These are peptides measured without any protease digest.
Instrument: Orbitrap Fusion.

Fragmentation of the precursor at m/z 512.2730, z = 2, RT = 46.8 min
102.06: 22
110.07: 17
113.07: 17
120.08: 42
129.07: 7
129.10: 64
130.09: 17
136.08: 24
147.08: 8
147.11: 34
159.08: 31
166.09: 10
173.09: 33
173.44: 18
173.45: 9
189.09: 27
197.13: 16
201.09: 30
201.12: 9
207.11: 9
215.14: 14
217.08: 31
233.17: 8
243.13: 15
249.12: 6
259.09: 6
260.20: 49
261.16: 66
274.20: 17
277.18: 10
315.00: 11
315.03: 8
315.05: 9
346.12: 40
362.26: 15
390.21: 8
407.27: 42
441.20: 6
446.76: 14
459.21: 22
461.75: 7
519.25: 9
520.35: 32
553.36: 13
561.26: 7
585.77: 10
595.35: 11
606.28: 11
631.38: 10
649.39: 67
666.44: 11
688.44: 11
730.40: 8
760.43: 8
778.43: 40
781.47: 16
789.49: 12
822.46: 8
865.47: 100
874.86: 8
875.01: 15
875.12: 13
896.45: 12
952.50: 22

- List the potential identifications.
  ASSEELFLK
Estimated probability: 99%
Not ruled out: none found

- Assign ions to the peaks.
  {"immonium E": 102.06, "immonium F": 120.08, "y1-H2O": 129.10, "y1-NH3": 130.09, "y1": 147.11, "b2": 159.08, "y2": 260.20, "internal-SEE": 346.12, "internal-ELF": 390.21, "y3": 407.27, "internal-SEEL": 459.21, "y4": 520.35, "y5-H2O": 631.38, "y5": 649.39, "y6-H2O": 760.43, "y6": 778.43, "y7": 865.47, "y8": 952.50}

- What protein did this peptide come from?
  Peroxisomal coenzyme A diphosphatase NUDT7 (NUDT7, P0C024), residues 221 to 229.

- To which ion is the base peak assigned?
  The peak at m/z 865.47 belongs to y7, i.e. the last 7 residues (SEELFLK), charge 1+.